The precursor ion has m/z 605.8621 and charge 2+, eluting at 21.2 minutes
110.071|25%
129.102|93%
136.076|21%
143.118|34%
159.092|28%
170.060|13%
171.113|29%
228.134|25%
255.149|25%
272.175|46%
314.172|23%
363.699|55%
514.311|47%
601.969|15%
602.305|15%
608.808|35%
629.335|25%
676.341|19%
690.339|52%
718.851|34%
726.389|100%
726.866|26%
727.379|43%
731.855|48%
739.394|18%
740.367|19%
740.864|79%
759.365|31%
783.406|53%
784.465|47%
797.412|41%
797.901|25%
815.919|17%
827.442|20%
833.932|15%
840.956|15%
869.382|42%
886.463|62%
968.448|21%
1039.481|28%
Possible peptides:
#1 LEAIPVKDGLR (confidence 60%)
Neutral mass: 1209.710 Da
Assignments:
784.465 y(7)
314.172 b(3)
Apparently also in the isolation window: SRNPEAYRELYTITPDKNPR [z=4] - y(4) 514.311, y(5) 629.335, y(6) 726.389, y(7) 827.442

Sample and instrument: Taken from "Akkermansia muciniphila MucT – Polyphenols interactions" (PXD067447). Sample species: Akkermansia muciniphila ATCC BAA-835. Conditions of this sample: strain: MucT (ATCC BAA-835); material: cells; medium: basal medium; treatment: vehicle control; time: 21 h. The digesting enzyme was trypsin. How were the spectra acquired? On Orbitrap Exploris 480, using HCD.